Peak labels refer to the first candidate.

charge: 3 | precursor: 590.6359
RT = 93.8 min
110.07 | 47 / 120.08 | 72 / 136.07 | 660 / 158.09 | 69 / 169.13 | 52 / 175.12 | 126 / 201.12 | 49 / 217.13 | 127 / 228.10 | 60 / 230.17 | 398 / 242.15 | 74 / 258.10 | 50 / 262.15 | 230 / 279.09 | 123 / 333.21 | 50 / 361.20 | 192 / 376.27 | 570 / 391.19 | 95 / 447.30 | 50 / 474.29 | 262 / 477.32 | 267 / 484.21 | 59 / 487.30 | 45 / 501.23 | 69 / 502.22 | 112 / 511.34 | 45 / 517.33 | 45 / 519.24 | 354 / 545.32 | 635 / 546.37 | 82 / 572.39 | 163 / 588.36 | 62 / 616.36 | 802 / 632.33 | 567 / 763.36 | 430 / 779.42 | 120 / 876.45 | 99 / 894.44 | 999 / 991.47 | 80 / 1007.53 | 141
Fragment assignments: [(175.12, "y1"), (262.15, "y2"), (391.19, "y3"), (519.24, "y4"), (632.33, "y5"), (763.36, "y6"), (876.45, "y7"), (991.47, "y8"), (361.20, "b1"), (474.29, "b2"), (545.32, "b3"), (616.36, "b4"), (779.42, "b5"), (894.44, "b6"), (1007.53, "b7"), (158.09, "y1-NH3"), (501.23, "y4-H2O"), (502.22, "y4-NH3"), (333.21, "a1"), (517.33, "a3"), (588.36, "a4"), (242.15, "int(IQ)"), (258.10, "int(QE)"), (279.09, "int(YD)"), (136.07, "immonium Y"), (230.17, "whole tag")]
Call: [TMT6plex]-MLAAYDLMIQESR 0.99
Mods: a TMT 6/10/11-plex tag on the N-terminus; Molecular formula: C74[13C]4H129N18[15N]O23S2; Calculated mass: 1768.9055 Da; Error: -11.1 ppm; Intensity explained: 80%; Cleavages seen: 12 of 12; Protein: Inactive phospholipase C-like protein 1 (Plcl1, Q3USB7); Species: Mus musculus

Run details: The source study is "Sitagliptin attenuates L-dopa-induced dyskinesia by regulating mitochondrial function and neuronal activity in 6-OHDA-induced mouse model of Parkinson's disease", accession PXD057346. Source organism: Mus musculus. The protease used was trypsin. Fragmentation: HCD; instrument: Orbitrap Exploris 240.